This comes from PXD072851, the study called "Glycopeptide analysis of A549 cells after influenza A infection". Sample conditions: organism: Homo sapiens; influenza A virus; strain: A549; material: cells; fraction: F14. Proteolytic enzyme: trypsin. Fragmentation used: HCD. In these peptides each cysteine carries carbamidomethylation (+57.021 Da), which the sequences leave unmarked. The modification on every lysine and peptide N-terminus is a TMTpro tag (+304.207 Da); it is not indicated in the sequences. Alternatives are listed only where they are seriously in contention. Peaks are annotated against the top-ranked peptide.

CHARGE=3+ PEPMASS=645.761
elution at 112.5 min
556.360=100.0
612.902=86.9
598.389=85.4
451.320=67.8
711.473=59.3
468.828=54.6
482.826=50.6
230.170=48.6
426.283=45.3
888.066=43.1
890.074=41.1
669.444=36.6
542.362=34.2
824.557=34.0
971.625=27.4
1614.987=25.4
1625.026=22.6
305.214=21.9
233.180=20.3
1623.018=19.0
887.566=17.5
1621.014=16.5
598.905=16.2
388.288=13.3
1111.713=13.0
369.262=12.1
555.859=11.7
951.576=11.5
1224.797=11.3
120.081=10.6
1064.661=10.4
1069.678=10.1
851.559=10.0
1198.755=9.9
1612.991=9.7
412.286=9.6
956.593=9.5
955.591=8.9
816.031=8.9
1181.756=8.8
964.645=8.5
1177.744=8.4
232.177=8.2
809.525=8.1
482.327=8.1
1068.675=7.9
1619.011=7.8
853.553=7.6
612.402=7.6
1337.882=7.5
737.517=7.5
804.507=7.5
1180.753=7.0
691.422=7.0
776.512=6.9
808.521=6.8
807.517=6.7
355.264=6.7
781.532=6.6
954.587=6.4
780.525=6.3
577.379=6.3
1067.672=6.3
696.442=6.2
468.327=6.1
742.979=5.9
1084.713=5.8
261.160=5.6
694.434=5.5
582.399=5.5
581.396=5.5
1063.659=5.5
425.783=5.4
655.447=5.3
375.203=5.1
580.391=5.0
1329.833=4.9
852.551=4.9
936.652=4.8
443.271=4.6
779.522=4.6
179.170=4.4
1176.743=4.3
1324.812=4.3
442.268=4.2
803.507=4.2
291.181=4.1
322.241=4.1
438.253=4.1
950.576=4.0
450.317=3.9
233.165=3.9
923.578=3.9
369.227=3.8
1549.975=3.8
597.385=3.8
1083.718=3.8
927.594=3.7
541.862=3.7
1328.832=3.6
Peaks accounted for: 120.081 F immonium | 233.165 internal IF-CO | 261.160 internal IF | 291.181 y2-NH3 2+ | 305.214 whole tag | 369.262 b1 2+ | 375.203 internal NIF | 426.283 b2 2+ | 451.320 y1 | 482.826 b3 2+ | 556.360 b4 2+ | 598.389 y2 | 612.902 b5 2+ | 669.444 b6 2+ | 711.473 y3 | 737.517 b1 | 742.979 b7 2+ | 824.557 y4 | 851.559 b2 | 936.652 a3 | 964.645 b3 | 971.625 y5 | 1083.718 a4 | 1084.713 y6 | 1111.713 b4 | 1198.755 y7 | 1224.797 b5 | 1337.882 b6
Call: KNIFLLFK, near certain
Modifications: only the fixed ones; Molecular formula: C76[13C]21H158N14[15N]6O19; Backbone bonds with an ion: 7 of 7; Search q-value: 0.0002; Residues whose order the peaks leave open: none